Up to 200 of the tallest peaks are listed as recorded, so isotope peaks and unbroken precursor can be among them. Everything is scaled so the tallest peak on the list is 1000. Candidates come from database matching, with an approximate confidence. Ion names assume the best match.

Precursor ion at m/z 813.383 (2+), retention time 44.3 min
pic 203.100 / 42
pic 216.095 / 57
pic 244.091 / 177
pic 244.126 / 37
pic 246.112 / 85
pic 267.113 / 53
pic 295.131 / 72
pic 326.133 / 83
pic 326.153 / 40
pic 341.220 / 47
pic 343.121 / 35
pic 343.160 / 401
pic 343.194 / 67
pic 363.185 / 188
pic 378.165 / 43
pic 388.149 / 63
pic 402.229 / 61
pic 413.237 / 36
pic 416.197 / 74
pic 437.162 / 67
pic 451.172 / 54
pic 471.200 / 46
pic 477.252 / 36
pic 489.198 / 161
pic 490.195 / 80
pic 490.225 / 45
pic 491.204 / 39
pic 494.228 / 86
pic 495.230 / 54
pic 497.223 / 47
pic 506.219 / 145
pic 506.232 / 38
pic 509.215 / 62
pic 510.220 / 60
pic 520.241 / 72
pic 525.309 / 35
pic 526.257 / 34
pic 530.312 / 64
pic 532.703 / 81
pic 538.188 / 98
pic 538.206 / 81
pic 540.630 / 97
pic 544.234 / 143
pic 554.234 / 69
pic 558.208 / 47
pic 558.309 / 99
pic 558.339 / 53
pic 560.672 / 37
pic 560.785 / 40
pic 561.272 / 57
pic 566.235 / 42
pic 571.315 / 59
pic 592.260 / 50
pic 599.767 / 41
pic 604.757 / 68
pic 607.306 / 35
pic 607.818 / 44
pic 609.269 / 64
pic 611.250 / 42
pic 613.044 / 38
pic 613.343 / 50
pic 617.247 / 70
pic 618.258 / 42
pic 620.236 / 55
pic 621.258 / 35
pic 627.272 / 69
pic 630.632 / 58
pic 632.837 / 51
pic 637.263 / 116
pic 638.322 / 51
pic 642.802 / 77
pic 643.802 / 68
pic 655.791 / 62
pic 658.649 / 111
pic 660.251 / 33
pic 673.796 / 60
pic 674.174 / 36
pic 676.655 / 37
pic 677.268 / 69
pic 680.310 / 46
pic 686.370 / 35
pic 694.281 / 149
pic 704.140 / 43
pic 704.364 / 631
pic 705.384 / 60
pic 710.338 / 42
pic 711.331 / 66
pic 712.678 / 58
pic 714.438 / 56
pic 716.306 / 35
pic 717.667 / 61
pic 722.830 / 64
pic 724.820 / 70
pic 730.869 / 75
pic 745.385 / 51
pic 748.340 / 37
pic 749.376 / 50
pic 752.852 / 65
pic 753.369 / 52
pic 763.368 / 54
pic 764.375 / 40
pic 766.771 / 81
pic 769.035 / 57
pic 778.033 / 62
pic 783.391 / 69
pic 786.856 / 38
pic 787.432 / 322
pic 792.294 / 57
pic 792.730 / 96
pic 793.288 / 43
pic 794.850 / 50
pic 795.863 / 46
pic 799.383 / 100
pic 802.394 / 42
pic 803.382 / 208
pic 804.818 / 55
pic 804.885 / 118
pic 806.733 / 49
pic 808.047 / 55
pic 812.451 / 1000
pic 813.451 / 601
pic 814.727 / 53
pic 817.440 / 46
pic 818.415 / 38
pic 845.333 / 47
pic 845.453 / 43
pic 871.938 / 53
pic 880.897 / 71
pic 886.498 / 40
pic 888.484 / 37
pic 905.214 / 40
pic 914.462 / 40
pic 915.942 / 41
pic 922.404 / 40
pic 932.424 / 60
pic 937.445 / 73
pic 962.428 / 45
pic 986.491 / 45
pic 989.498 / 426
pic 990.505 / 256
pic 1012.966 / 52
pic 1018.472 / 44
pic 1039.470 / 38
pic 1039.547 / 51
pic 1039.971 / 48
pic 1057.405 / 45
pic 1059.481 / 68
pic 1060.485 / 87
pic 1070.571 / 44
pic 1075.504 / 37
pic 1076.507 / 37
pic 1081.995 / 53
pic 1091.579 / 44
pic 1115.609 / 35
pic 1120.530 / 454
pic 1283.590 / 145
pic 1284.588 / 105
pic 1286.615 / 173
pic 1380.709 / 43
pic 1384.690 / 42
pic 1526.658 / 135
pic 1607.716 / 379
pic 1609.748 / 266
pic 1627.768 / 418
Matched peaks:
363.19  y3 +TDK
494.23  y4 +M
607.31  y5 +L
704.36  y6 +P
817.44  y7 +I
989.50  y9 +GD
1120.53  y10 +M
1283.59  y11 +Y
244.09  b2 +QD
343.16  b3 +V
506.22  b4 +Y
637.26  b5 +M
694.28  b6 +G
922.40  b8 +DI
244.13  y2-18
914.46  y8-18
326.13  b3-17
489.20  b4-17
620.24  b5-17
677.27  b6-17
792.29  b7-17
216.10  a2
609.27  a5
378.17  internal-DVY
495.23  y4 isotope
990.51  y9 isotope
1284.59  y11 isotope
Proposed peptides:
* QDVYMGDIPLMTDK 0.99
Intensity explained: 28%
Bonds covered: 10 of 13
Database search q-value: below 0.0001
Protein match: DNA-directed RNA polymerase subunit beta (rpoB, B8GZW7)
Species: Caulobacter vibrioides
Observed mass: 1624.751 Da
Order taken from the database: Q1-D2, T12-K14

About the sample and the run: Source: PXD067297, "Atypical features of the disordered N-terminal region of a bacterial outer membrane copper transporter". The sample was obtained from Caulobacter vibrioides NA1000. Sample details: strain: NA1000; medium: PYE. For digestion, trypsin was used. Measurements were performed with timsTOF Pro as the instrument.